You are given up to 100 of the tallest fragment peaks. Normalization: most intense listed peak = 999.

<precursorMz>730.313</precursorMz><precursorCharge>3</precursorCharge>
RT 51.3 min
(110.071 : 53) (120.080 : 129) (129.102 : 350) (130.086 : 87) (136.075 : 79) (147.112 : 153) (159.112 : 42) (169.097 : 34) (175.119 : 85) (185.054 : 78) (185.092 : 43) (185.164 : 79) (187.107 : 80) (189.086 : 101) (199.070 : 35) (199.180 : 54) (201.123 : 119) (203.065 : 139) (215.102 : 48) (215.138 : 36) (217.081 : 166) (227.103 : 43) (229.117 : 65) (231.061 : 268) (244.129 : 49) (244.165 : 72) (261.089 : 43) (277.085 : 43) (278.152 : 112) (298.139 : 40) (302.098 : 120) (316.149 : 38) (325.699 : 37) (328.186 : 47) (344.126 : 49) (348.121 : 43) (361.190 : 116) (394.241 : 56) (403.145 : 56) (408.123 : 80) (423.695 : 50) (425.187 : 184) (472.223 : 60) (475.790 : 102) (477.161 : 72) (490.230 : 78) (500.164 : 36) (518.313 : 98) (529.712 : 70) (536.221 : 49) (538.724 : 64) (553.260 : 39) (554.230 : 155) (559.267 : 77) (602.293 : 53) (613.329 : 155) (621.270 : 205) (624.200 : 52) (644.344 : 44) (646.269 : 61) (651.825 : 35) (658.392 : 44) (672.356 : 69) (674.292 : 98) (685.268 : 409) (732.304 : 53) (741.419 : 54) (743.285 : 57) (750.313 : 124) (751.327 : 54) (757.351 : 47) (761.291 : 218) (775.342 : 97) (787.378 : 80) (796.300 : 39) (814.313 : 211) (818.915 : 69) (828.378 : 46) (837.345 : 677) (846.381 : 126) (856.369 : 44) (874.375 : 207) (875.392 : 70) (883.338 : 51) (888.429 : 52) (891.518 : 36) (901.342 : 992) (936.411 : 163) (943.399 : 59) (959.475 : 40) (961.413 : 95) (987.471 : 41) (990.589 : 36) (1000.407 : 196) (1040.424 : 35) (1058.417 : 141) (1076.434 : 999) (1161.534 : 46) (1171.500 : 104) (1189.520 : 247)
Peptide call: DDATDKDLSDLVSEMEM(ox)MK [good, 90%]; else DDATDKDLSDLVSEMEMM(ox)K [speculative, 5%]
The site of the modification is ambiguous.
PTMs: oxidation on M17; Calculated mass: 2187.9222 Da; Intensity explained: 76%; Cleavages seen: 16 of 18; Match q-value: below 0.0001; Source protein: Fibroblast growth factor receptor 3 (FGFR3, P22607); Location: 512-530; Measured neutral mass: 2187.917 Da
Peaks accounted for (best match): b10 at 1076.43, y7 at 901.34, y7-CH4SO at 837.35, y5 at 685.27, y1-H2O at 129.10, b2 at 231.06, b11 at 1189.52, b7 at 761.29, y6 at 814.31, b8 at 874.38, y5-CH4SO at 621.27, y8 at 1000.41, y3 at 425.19, internal TD at 217.08, y8-CH4SO at 936.41, y4 at 554.23, y1 at 147.11, b10-H2O at 1058.42, a2 at 203.07, a8 at 846.38, y6-CH4SO at 750.31, b3 at 302.10, internal LS at 201.12, y3-CH4SO at 361.19, y2 at 278.15, b11-H2O at 1171.50, internal TD-CO at 189.09, b9 at 961.41, y1-NH3 at 130.09, internal VS at 187.11, internal MEM(ox) at 408.12, y4-CH4SO at 490.23, internal SEME at 477.16, b10-H2O++ at 529.71, internal DL at 229.12, b10++ at 538.72, b6 at 646.27, b9-H2O at 943.40, b7-H2O at 743.29, b4 at 403.15, y7-H2O at 883.34, y4-H2O at 536.22, internal DK at 244.13, internal DLV at 328.19, b8-H2O at 856.37, internal EM at 261.09, internal SEM at 348.12, internal EM(ox) at 277.09, internal VS-CO at 159.11, internal DLS-H2O at 298.14, y6-H2O at 796.30, internal DLS at 316.15, b5-H2O at 500.16, internal TD-H2O at 199.07, internal VS-H2O at 169.10

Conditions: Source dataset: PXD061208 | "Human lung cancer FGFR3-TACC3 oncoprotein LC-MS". The sample analysed here came from Homo sapiens. Enzyme used for proteolysis: trypsin. The instrument in this experiment was Orbitrap Exploris 480; ions were fragmented by HCD.